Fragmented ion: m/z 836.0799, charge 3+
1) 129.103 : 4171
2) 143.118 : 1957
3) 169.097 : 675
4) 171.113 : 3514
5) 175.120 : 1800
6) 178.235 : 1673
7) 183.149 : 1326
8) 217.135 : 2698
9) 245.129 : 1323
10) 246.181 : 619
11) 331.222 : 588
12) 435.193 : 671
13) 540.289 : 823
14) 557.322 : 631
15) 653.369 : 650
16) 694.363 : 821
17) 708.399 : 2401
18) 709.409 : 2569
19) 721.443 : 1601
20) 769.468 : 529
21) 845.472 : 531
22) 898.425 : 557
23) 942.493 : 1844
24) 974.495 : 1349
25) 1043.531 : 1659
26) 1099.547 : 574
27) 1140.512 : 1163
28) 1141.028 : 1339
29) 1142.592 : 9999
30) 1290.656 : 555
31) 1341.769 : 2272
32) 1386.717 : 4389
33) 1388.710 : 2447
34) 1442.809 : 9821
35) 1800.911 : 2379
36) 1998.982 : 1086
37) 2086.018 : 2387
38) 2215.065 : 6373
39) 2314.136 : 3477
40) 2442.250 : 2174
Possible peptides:
1) KVESDM(+15.99)EGGDTPALYQVLPERR: probable
Modifications: oxidation on M6
Formula: C106H172N30O38S
Backbone bonds with an ion: 8 of 21
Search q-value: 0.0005
Measured neutral mass: 2505.218 Da
Residues whose order the peaks leave open: K1-D5, E7-D10, P12-Q16, V17-L18, P19-E20
Marked peaks:
ion	m/z
y1	175.12
y2	331.22
y4	557.32
y6	769.47
y11	1341.77
y12	1442.81
y16	1800.91
y17^2+	974.50
y4-NH3	540.29
y5-NH3	653.37
y17-CH4SO^2+	942.49
y19-CH4SO	2086.02
y20-CH4SO	2215.07
b21-H2O	2314.14

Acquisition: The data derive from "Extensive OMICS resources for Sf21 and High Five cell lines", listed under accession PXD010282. The study's record names Spodoptera frugiperda and Trichoplusia ni. Sample conditions: strain: High Five; material: cells; extract: tryptic peptides, high pH reversed-phase prefractionated; method: MaxQuant Andromeda peak list, HCD FTMS. The protease here was trypsin. Multiply charged fragments may be listed at their singly charged m/z, since the data were charge-deconvoluted.